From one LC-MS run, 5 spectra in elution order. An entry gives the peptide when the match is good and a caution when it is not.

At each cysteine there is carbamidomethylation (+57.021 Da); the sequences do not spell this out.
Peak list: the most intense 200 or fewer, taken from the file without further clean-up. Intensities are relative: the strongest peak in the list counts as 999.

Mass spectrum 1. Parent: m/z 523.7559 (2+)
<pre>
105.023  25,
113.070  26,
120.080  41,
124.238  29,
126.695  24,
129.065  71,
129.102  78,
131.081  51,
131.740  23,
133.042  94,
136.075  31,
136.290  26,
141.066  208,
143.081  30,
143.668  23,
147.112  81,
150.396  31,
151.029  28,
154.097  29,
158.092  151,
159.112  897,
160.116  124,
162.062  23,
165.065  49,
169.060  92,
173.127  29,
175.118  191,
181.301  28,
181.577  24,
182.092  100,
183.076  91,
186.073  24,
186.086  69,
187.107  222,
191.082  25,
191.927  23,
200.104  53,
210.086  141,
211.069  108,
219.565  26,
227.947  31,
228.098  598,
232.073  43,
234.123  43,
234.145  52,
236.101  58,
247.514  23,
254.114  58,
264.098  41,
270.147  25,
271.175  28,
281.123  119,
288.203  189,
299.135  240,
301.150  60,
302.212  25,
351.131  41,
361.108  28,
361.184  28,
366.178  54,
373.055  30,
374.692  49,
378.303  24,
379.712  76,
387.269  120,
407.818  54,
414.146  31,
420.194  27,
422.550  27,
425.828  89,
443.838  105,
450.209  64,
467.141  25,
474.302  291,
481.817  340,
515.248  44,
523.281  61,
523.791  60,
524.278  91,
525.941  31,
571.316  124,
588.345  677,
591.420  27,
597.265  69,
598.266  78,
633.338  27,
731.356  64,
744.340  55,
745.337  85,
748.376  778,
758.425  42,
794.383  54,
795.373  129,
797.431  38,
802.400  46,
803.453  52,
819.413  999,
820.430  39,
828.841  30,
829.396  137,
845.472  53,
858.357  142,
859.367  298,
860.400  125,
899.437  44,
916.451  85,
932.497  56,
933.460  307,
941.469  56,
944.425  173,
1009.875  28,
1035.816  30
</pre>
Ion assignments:
175.118,y1
288.203,y2
387.269,y3
474.302,y4
588.345,y5
748.376,y6
374.692,y6^2
819.413,y7
933.460,y8
228.098,b2
299.135,b3
158.092,y1-NH3
271.175,y2-NH3
571.316,y5-NH3
731.356,y6-NH3
366.178,y6-NH3^2
210.086,b2-H2O
211.069,b2-NH3
281.123,b3-H2O
200.104,a2
159.112,int(SV-CO)
186.086,int(NA)
187.107,int(SV)
232.073,int(AC)
301.150,int(NSV)
133.042,imm. C(cam)
160.116,int(SV-CO) M+1
Leading candidate: (ac)-ANACNSVIR
Assignment confidence: almost certain, 99%
Formula: C41H71N15O15S
Share of listed intensity explained: 58%
Bonds covered: 8 of 8
Order not shown by the fragments: none

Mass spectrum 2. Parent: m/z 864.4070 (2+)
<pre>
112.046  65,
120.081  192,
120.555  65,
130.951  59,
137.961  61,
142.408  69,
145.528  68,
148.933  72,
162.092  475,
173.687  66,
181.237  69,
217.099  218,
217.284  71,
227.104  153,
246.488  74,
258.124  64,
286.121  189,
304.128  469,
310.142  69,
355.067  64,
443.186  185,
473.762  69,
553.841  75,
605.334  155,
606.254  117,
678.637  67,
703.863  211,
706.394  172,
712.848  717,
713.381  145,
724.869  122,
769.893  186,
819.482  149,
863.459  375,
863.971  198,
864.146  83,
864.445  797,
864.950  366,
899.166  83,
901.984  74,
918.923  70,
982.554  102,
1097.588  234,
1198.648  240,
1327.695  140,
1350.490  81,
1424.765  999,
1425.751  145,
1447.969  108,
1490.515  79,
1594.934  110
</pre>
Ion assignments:
605.334,y6
712.848,y13^2
304.128,b2
286.121,b2-H2O
162.092,a1
120.081,imm. F
Leading candidate: (ac)-FNPETDYLTGTDGKK
Assignment confidence: about even, 60%

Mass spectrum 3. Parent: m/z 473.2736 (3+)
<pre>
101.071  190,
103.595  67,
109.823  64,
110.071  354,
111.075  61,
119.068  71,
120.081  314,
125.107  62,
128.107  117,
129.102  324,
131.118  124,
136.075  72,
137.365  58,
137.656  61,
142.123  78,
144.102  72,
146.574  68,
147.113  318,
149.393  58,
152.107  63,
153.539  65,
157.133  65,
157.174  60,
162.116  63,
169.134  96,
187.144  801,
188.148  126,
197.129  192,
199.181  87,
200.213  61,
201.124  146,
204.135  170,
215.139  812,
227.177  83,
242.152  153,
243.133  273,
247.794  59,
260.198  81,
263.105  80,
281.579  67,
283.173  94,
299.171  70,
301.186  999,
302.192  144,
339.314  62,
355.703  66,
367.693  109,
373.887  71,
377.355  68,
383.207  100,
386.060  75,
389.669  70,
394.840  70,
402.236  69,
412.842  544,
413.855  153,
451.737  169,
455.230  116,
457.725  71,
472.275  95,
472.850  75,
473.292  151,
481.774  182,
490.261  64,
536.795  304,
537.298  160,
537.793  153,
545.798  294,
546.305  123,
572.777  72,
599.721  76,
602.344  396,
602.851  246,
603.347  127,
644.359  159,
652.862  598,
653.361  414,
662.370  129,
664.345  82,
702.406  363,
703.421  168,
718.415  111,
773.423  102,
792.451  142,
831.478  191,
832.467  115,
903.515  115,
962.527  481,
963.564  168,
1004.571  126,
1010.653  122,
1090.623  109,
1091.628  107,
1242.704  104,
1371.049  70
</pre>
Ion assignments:
147.113,y1
204.135,y2
301.186,y3
402.236,y4
962.527,y9
481.774,y9^2
545.798,y10^2
602.344,y11^2
652.862,y12^2
215.139,b2
129.102,y1-H2O
536.795,y10-H2O^2
644.359,y12-NH3^2
197.129,b2-H2O
187.144,a2
263.105,int(DF)
299.171,int(IQG)
101.071,imm. Q
120.081,imm. F
188.148,a2 M+1
302.192,y3 M+1
537.298,y10-H2O^2 M+1
602.851,y11^2 M+1
653.361,y12^2 M+1
Leading candidate: LTIQGLKDFTPGK
Assignment confidence: almost certain, 99%
Formula: C65H108N16O19
Share of listed intensity explained: 50%
Bonds covered: 8 of 12
Order not shown by the fragments: G5-F9

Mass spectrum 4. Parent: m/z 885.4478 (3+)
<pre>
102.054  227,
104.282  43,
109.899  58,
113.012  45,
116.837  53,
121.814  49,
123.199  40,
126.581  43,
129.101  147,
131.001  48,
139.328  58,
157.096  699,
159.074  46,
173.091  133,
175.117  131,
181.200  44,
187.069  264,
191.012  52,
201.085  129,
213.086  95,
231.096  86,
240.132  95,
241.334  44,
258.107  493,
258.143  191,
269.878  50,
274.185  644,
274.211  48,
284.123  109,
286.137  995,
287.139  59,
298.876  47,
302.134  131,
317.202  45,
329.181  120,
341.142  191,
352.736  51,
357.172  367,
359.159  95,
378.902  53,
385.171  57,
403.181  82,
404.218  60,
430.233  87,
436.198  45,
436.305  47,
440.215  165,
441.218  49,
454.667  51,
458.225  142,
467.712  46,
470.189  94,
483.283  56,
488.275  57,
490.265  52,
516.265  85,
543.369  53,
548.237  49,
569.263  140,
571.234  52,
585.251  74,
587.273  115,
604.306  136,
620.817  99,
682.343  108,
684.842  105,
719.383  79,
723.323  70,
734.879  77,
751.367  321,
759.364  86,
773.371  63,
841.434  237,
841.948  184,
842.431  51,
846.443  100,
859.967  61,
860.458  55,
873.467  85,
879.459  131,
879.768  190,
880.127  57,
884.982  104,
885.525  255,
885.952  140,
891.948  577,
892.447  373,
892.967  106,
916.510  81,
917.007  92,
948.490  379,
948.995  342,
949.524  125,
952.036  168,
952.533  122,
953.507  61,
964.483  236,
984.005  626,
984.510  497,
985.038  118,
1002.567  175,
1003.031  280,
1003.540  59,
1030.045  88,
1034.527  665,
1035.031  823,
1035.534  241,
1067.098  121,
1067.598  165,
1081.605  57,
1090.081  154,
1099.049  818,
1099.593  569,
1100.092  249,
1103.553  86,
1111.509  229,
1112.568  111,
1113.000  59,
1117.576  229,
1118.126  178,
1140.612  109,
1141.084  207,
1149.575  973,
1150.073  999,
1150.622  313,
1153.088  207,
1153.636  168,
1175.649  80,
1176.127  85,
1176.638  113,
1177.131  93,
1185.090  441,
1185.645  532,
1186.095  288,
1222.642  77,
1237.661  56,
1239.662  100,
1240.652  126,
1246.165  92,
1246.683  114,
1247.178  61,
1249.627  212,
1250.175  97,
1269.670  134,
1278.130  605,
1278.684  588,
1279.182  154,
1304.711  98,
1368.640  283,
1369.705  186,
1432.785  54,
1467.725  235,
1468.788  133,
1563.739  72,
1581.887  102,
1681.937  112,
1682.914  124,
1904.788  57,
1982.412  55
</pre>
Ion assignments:
175.117,y1
274.185,y2
490.265,y4
604.306,y5
751.367,y6
964.483,y8
1111.509,y9
1368.640,y11
684.842,y11^2
1467.725,y12
841.434,y14^2
891.948,y15^2
948.490,y16^2
984.005,y17^2
1034.527,y18^2
1099.049,y19^2
1149.575,y20^2
1185.090,y21^2
1249.627,y22^2
1278.130,y23^2
157.096,b2
286.137,b3
357.172,b4
458.225,b5
587.273,b6
1563.739,y13-NH3
1117.576,y20-CH4SO^2
1141.084,y20-NH3^2
1153.088,y21-CH4SO^2
440.215,b5-H2O
569.263,b6-H2O
129.101,a2
258.143,a3
329.181,a4
879.459,prec-H2O^3
879.768,prec-NH3^3
159.074,int(GE-CO)
173.091,int(AT)
187.069,int(GE)
201.085,int(EA)
213.086,int(TE-H2O)
231.096,int(TE)
258.107,int(GEA)
284.123,int(EAT-H2O)
302.134,int(EAT)
403.181,int(ATET)
102.054,imm. E
287.139,b3 M+1
441.218,b5-H2O M+1
892.447,y15^2 M+1
948.995,y16^2 M+1
984.510,y17^2 M+1
1035.031,y18^2 M+1
1035.534,y18^2 M+2
1150.073,y20^2 M+1
Leading candidate: VGEATETALTTLVEKM(ox)NVFNTDVR
Assignment confidence: almost certain, 99%
Formula: C113H188N30O41S
Share of listed intensity explained: 60%
Bonds covered: 19 of 23
Order not shown by the fragments: T11-L12, E14-K15, N17-V18, T21-D22

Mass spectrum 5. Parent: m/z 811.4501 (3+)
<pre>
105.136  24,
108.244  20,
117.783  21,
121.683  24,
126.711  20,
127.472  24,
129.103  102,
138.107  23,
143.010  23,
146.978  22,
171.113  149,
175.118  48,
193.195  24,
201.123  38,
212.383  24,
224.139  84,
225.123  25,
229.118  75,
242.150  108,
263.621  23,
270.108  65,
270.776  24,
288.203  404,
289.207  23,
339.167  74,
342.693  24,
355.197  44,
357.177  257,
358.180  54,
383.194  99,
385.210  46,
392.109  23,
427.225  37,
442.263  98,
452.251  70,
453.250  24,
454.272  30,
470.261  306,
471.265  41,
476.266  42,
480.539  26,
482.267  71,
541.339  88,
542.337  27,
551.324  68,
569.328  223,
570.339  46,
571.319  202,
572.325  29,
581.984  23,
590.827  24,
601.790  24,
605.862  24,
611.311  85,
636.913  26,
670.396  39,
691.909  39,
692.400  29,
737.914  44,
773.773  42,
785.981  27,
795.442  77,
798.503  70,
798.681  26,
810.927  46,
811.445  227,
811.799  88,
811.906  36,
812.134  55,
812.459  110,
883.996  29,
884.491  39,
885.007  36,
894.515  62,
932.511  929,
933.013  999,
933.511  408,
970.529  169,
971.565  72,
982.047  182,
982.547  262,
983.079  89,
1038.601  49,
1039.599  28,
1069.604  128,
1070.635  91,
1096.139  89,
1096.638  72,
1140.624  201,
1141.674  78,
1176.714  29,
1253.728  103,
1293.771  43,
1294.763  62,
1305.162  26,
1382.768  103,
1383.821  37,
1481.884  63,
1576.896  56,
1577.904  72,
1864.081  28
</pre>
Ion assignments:
175.118,y1
288.203,y2
571.319,y5
670.396,y6
970.529,y9
1069.604,y10
1140.624,y11
1253.728,y12
1382.768,y13
883.996,y17^2
932.511,y18^2
982.047,y19^2
1038.601,y20^2
773.773,y22^3
242.150,b2
357.177,b3
470.261,b4
569.328,b5
476.266,b9^2
1576.896,y15-H2O
1577.904,y15-NH3
224.139,b2-H2O
225.123,b2-NH3
339.167,b3-H2O
452.251,b4-H2O
551.324,b5-H2O
442.263,a4
171.113,int(AV)
201.123,int(DI-CO)
229.118,int(DI)
270.108,int(PGD)
383.194,int(PGDI)
385.210,int(GDIV)
289.207,y2 M+1
358.180,b3 M+1
471.265,b4 M+1
572.325,y5 M+1
884.491,y17^2 M+1
933.013,y18^2 M+1
933.511,y18^2 M+2
982.547,y19^2 M+1
Leading candidate: (ac)-AKDIVPGDIVEIAVGDKVPADIR
Assignment confidence: almost certain, 99%
Formula: C108H182N28O35
Share of listed intensity explained: 69%
Bonds covered: 16 of 22
Order not shown by the fragments: G7-I9, G15-K17, P19-D21

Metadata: The sample originates from Homo sapiens. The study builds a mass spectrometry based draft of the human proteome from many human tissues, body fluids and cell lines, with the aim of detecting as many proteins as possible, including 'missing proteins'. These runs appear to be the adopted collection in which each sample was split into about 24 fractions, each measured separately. Cleavage enzyme: trypsin. The fragments were produced by HCD.